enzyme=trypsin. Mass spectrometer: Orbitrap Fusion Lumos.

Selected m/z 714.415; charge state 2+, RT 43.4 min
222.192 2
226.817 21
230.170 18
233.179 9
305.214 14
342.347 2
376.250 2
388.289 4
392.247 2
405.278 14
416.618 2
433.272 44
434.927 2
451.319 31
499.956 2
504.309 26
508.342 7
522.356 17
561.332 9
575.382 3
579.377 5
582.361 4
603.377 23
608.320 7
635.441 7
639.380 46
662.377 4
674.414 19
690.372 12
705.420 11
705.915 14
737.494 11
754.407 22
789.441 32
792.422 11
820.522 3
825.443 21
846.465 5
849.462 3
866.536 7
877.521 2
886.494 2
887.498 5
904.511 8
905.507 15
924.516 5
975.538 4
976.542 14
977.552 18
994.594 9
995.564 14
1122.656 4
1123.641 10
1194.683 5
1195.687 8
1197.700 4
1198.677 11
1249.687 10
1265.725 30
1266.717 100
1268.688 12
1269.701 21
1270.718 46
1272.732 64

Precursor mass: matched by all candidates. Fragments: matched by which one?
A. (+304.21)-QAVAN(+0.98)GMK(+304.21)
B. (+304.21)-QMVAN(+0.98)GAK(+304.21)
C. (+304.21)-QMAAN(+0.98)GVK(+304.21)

(+304.21)-QAVAN(+0.98)GMK(+304.21), candidate A. Matched ions (b and y): 12 for A, 6 for B and 3 for C.

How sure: confident, 99%
Interpreted peaks:
- 451.32: y1
- 582.36: y2
- 639.38: y3
- 754.41: y4
- 825.44: y5
- 924.52: y6
- 433.27: b1
- 504.31: b2
- 603.38: b3
- 674.41: b4
- 789.44: b5
- 846.47: b6
- 405.28: a1
- 575.38: a3
- 305.21: intact tag